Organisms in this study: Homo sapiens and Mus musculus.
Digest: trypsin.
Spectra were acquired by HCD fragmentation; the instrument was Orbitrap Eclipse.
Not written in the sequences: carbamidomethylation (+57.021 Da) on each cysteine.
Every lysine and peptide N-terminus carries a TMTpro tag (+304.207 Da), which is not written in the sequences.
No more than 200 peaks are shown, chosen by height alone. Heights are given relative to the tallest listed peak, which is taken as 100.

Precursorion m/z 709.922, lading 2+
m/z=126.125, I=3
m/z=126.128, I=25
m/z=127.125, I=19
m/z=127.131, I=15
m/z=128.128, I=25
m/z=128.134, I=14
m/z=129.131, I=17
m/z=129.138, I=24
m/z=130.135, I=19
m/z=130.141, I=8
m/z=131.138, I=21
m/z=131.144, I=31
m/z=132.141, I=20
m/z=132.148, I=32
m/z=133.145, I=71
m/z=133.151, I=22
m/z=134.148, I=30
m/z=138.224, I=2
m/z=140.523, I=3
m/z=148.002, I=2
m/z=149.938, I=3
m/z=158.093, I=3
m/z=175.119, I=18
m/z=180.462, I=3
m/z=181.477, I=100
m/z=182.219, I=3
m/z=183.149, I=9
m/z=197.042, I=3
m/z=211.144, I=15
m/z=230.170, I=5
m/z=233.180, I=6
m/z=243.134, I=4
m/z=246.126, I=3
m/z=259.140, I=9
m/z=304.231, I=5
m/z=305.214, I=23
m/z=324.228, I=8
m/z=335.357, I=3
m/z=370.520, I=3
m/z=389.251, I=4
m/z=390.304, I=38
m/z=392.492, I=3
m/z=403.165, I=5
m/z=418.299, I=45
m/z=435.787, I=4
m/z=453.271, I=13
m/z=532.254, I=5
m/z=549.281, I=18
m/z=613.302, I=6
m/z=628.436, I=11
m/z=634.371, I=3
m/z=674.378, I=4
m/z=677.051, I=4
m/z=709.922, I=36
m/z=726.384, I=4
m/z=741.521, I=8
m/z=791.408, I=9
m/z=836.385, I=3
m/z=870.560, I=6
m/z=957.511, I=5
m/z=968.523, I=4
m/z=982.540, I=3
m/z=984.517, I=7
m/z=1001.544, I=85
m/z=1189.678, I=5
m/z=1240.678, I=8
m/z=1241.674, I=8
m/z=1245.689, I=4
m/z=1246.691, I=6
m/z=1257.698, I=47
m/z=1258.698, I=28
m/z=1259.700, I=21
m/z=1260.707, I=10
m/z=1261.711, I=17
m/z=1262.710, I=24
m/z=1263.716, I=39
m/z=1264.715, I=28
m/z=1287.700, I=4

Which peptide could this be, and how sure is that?
1. IPLLECLTR (confidence 99%)

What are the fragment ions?
1001.544 y8
133.145 reporter ion
418.299 b1
390.304 a1
709.922 p++
132.148 reporter ion
131.144 reporter ion
134.148 reporter ion
126.128 reporter ion
128.128 reporter ion
129.138 reporter ion
305.214 cleaved tag
133.151 reporter ion
131.138 reporter ion
132.141 reporter ion
127.125 reporter ion
130.135 reporter ion
175.119 y1
549.281 y4
129.131 reporter ion
127.131 reporter ion
128.134 reporter ion
453.271 int(PLLE)
628.436 b3
259.140 y2-NH3
791.408 y6
130.141 reporter ion
741.521 b4
324.228 int(PLL)
984.517 y8-NH3
613.302 int(PLLEC)
870.560 b5
403.165 int(LEC)
532.254 y4-NH3
389.251 y3
726.384 int(PLLECL)
158.093 y1-NH3
126.125 reporter ion